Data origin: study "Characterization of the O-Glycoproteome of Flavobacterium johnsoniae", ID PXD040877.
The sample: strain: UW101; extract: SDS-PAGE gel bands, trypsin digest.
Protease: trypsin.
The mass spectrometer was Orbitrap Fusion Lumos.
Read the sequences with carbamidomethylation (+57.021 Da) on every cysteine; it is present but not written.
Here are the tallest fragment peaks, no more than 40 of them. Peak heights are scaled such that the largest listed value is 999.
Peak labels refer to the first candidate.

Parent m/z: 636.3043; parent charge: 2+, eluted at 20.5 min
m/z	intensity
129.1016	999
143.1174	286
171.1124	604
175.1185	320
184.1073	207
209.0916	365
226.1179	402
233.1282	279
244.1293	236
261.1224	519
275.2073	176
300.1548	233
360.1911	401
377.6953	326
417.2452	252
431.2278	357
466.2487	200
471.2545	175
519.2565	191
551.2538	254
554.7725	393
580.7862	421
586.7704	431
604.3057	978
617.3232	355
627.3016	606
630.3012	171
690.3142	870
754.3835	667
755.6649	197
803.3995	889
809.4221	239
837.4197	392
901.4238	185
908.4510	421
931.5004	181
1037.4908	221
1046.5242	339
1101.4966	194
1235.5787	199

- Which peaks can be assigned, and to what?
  [(143.1174, "a2"), (171.1124, "b2"), (175.1185, "y1"), (300.1548, "b3"), (377.6953, "y6^2"), (417.2452, "y3"), (471.2545, "y4-17"), (519.2565, "y9-64^2"), (551.2538, "y9^2"), (554.7725, "y10-64^2"), (586.7704, "y10^2"), (604.3057, "precursor-64^2"), (617.3232, "y5"), (627.3016, "precursor-18^2"), (754.3835, "y6"), (837.4197, "y7-64"), (901.4238, "y7"), (908.4510, "y8-64"), (1101.4966, "y9")]

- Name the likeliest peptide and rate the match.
  1) VAEAM(+15.99)HEAIER: high